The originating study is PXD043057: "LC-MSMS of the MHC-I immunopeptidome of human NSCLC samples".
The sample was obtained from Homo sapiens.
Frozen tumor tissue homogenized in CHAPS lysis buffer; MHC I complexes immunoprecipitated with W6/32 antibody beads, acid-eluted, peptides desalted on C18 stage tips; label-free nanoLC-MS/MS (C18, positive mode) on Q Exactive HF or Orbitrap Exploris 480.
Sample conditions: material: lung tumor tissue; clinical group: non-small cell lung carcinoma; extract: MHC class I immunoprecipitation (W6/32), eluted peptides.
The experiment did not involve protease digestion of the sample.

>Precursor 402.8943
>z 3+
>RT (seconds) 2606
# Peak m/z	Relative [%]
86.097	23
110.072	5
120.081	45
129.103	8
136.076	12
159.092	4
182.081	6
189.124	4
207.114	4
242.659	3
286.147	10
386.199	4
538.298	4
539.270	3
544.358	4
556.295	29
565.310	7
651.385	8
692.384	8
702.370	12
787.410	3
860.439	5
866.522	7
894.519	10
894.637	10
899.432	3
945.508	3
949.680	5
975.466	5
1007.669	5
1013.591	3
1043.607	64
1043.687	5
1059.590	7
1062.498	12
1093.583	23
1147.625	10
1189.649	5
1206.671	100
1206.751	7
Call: RRQDLLSRY
Confidence: 0.90
Mods: none | Precursor mass error: -1.5 ppm | Precursor neutral mass: 1205.661 Da | Order not fixed by the main ion series: R1-D4, L6-R8
Assigned peaks:
182.081 y1 +Y
538.298 y4 +LSR
651.385 y5 +L
556.295 b4
539.270 b4-NH3
1206.671 precursor
86.097 imm L/I
136.076 imm Y